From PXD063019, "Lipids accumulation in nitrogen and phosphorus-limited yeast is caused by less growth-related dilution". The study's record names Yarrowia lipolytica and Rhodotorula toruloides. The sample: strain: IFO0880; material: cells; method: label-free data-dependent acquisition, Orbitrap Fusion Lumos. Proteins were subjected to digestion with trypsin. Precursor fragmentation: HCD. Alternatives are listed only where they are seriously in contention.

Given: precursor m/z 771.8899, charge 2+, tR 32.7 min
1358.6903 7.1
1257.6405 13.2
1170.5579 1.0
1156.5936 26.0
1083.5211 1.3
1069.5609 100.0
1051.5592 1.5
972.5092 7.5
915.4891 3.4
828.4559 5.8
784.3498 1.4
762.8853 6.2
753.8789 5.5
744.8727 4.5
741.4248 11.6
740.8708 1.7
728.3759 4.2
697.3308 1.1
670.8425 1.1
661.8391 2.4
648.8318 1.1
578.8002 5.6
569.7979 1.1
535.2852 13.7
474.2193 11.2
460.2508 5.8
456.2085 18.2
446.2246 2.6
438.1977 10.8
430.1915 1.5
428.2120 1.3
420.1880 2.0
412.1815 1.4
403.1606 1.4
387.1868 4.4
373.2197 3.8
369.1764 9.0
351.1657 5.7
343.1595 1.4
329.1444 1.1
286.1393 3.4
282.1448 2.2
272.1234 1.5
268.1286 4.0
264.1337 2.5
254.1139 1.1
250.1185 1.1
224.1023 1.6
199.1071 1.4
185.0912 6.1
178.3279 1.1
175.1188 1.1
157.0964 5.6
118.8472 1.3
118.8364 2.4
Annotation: 175.1188 y1 +R | 373.2197 y3 +PT | 460.2508 y4 +S | 741.4248 y7 +PAL | 828.4559 y8 +S | 915.4891 y9 +S | 972.5092 y10 +G | 1069.5609 y11 +P | 535.2852 y11 2+ | 1156.5936 y12 +S | 578.8002 y12 2+ | 1257.6405 y13 +T | 1358.6903 y14 +T | 728.3759 y15 2+ +P | 185.0912 b2 +SP | 286.1393 b3 +T | 387.1868 b4 +T | 474.2193 b5 +S | 1083.5211 b12 | 1170.5579 b13 +S | 1051.5592 y11-H2O | 569.7979 y12-H2O 2+ | 670.8425 y14-H2O 2+ | 268.1286 b3-H2O | 369.1764 b4-H2O | 456.2085 b5-H2O | 784.3498 b9-H2O | 157.0964 a2 | 446.2246 a5 | 762.8853 parent-H2O 2+ | 199.1071 internal PT | 254.1139 internal SSP-H2O | 272.1234 internal SSP | 329.1444 internal SPGS | 343.1595 internal TSPG
Candidate: SPTTSPGSSPALSPTR
Est. probability: 0.99
Alternative assignments: n/a
Theoretical neutral mass: 1541.7686 Da
Error: -2.1 ppm
Intensity explained: 85%
Bond coverage: 12 of 15
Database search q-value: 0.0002
Measured neutral mass: 1541.765 Da